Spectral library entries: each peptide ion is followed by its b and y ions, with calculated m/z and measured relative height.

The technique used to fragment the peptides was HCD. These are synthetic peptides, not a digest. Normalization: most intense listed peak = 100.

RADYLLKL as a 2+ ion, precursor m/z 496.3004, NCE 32
132.102[4] <y1>,
260.197[31] <y2>,
343.172[16] <b3>,
373.281[3] <y3>,
506.236[26] <b4>,
619.320[69] <b5>,
649.428[1] <y5>,
732.404[100] <b6>,
860.499[6] <b7>

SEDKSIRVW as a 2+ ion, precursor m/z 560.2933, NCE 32
205.097[10] <y1>,
217.082[24] <b2>,
304.166[4] <y2>,
332.109[9] <b3>,
394.742[15] <y6++>,
408.714[15] <b7++>,
452.256[34] <y7++>,
458.248[7] <b8++>,
460.204[2] <b4>,
460.267[12] <y3>,
516.777[5] <y8++>,
547.236[5] <b5>,
573.351[24] <y4>,
660.383[100] <y5>,
788.478[27] <y6>,
816.421[4] <b7>,
903.505[43] <y7>,
915.489[2] <b8>,
1032.547[1] <y8>

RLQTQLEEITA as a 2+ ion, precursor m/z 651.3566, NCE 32
191.103[43] <y2>,
304.187[3] <y3>,
314.182[3] <b5++>,
370.724[7] <b6++>,
398.251[5] <b3>,
435.246[10] <b7++>,
499.299[4] <b4>,
499.767[7] <b8++>,
606.833[15] <b10++>,
627.357[23] <b5>,
740.441[24] <b6>,
869.484[34] <b7>,
998.527[100] <b8>,
1111.611[33] <b9>

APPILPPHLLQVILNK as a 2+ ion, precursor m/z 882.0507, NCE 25
169.097[12] <b2>,
261.156[5] <y2>,
266.150[5] <b3>,
374.240[5] <y3>,
379.234[18] <b4>,
487.324[3] <y4>,
492.318[89] <b5>,
589.371[4] <b6>,
636.395[27] <y11++>,
638.892[3] <b12++>,
692.937[4] <y12++>,
695.434[3] <b13++>,
714.451[1] <y6>,
751.977[3] <b14++>,
798.006[16] <y14++>,
808.998[1] <b15++>,
827.535[1] <y7>,
846.532[22] <y15++>,
936.567[1] <b9>,
1077.678[3] <y9>,
1174.731[5] <y10>,
1271.783[100] <y11>,
1276.778[2] <b12>,
1384.867[9] <y12>,
1389.862[4] <b13>,
1497.952[2] <y13>,
1502.946[3] <b14>,
1595.004[15] <y14>

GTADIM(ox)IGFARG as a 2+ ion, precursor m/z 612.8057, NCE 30
159.076[19] <b2>,
230.114[20] <b3>,
303.178[13] <y3>,
345.140[33] <b4>,
384.197[8] <y7++>,
440.739[12] <y8++>,
450.246[16] <y4>,
458.225[13] <b5>,
507.267[100] <y5>,
533.771[4] <y10++>,
605.260[8] <b6>,
620.352[67] <y6>,
718.344[2] <b7>,
767.387[76] <y7>,
880.471[22] <y8>,
995.498[27] <y9>,
1066.535[12] <y10>

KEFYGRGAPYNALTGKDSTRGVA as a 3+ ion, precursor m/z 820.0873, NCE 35
258.145[16] <b2>,
402.246[3] <y4>,
405.213[9] <b3>,
417.227[6] <y8++>,
445.738[16] <y9++>,
455.233[12] <b8++>,
496.262[28] <y10++>,
503.294[9] <y5>,
503.759[9] <b9++>,
552.804[12] <y11++>,
585.291[16] <b10++>,
590.326[69] <y6>,
625.298[6] <b5>,
642.312[56] <b11++>,
645.344[6] <y13++>,
677.831[66] <b12++>,
705.353[72] <y7>,
734.373[16] <b13++>,
775.402[9] <y15++>,
781.399[12] <b6>,
813.407[3] <b15++>,
833.448[22] <y8>,
838.421[3] <b7>,
890.469[88] <y9>,
909.458[19] <b8>,
945.993[9] <y19++>,
978.484[3] <b18++>,
991.517[100] <y10>,
1027.524[12] <y20++>,
1101.059[31] <y21++>,
1104.601[25] <y11>,
1165.580[16] <y22++>,
1169.574[9] <b10>,
1175.638[9] <y12>,
1283.617[6] <b11>,
1289.681[6] <y13>,
1354.654[6] <b12>

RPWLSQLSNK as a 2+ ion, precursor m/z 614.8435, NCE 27
147.113[55] <y1>,
254.161[18] <b2>,
261.156[73] <y2>,
348.188[62] <y3>,
384.711[5] <b6++>,
440.240[8] <b3>,
441.253[15] <b7++>,
461.272[20] <y4>,
484.769[20] <b8++>,
536.793[5] <y9++>,
553.325[27] <b4>,
589.330[8] <y5>,
640.357[18] <b5>,
676.362[15] <y6>,
768.415[70] <b6>,
881.499[100] <b7>,
968.531[95] <b8>,
975.526[8] <y8>,
1072.579[30] <y9>,
1082.574[65] <b9>

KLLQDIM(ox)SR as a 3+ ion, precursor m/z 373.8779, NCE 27
175.119[20] <y1>,
205.097[2] <y3++>,
242.186[9] <b2>,
261.639[8] <y4++>,
262.151[44] <y2>,
299.682[2] <b5++>,
355.270[21] <b3>,
409.186[100] <y3>,
483.329[5] <b4>,
522.270[11] <y4>,
598.356[71] <b5>,
637.297[13] <y5>,
711.440[4] <b6>,
765.356[12] <y6>

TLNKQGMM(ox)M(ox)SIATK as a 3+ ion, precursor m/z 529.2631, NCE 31
147.113[24] <y1>,
215.139[35] <b2>,
248.160[20] <y2>,
319.198[23] <y3>,
407.196[3] <y7++>,
432.282[8] <y4>,
519.314[14] <y5>,
565.256[2] <y10++>,
629.304[21] <y11++>,
634.296[4] <b11++>,
666.349[15] <y6>,
669.814[3] <b12++>,
686.325[100] <y12++>,
742.867[12] <y13++>,
813.384[11] <y7>,
1001.446[21] <y9>,
1129.505[12] <y10>

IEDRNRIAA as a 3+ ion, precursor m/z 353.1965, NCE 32
161.092[6] <y2>,
243.134[1] <b2>,
350.714[22] <y6++>,
392.707[6] <b6++>,
408.228[27] <y7++>,
430.277[2] <y4>,
472.749[100] <y8++>,
544.320[5] <y5>

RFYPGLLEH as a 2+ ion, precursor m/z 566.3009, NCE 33
156.077[100] <y1>,
285.119[12] <y2>,
398.203[3] <y3>,
467.240[6] <b3>,
621.314[10] <b5>,
665.362[4] <y6>,
734.398[24] <b6>,
847.482[19] <b7>,
976.525[48] <b8>

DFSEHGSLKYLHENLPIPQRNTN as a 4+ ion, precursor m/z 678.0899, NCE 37
133.061[7] <y1>,
263.103[9] <b2>,
350.135[2] <b3>,
365.186[27] <y6++>,
472.230[1] <b12+++>,
504.252[4] <y4>,
515.244[5] <b13+++>,
553.258[19] <b14+++>,
570.297[1] <y14+++>,
590.953[2] <b15+++>,
616.236[5] <b5>,
632.311[9] <y5>,
639.312[2] <b11++>,
707.841[6] <b12++>,
729.364[100] <y6>,
760.290[3] <b7>,
772.362[6] <b13++>,
829.384[20] <b14++>,
842.448[2] <y7>,
873.374[3] <b8>,
885.926[17] <b15++>,
934.452[2] <b16++>,
939.501[8] <y8>,
1001.469[1] <b9>